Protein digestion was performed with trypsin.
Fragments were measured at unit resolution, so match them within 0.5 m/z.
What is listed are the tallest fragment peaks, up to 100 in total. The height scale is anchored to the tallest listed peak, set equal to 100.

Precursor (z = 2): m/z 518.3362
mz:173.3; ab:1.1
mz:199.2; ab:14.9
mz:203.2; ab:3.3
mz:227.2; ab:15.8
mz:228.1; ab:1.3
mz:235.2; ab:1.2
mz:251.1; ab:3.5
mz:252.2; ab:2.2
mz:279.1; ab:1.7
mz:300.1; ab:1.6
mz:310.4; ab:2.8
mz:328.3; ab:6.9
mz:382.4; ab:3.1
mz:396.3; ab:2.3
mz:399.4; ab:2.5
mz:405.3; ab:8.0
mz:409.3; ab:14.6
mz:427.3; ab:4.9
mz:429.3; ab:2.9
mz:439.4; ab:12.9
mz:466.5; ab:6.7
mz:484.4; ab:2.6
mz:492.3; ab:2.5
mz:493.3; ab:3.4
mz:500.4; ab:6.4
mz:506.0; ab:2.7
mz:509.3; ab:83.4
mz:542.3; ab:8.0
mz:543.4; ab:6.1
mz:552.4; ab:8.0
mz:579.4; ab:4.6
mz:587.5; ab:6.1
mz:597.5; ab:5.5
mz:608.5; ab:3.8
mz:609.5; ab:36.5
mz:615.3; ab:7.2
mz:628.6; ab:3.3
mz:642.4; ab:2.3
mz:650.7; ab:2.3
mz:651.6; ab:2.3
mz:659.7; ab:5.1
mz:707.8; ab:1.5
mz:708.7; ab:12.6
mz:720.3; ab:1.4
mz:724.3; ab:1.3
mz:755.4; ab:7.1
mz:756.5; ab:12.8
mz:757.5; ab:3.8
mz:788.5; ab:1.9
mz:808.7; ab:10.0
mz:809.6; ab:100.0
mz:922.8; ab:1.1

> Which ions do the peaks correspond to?
809.6: y8 | 509.3: precursor-H2O^2 | 609.5: y6 | 227.2: b2 | 199.2: a2 | 409.3: b4-H2O | 439.4: y4 | 708.7: y7 | 552.4: y5 | 405.3: y8^2 | 328.3: b3 | 466.5: b5-H2O | 597.5: b6 | 427.3: b4 | 579.4: b6-H2O | 382.4: y3 | 310.4: b3-H2O | 484.4: b5 | 399.4: a4

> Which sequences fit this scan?
LITVGLGNLK(+8) (prob. 0.99)

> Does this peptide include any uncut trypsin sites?
No.

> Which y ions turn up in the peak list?
y3, y4, y5, y6, y7 and y8.

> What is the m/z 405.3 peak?
The peak at m/z 405.3 is y8^2: the last 8 residues (TVGLGNLK), charge 2+.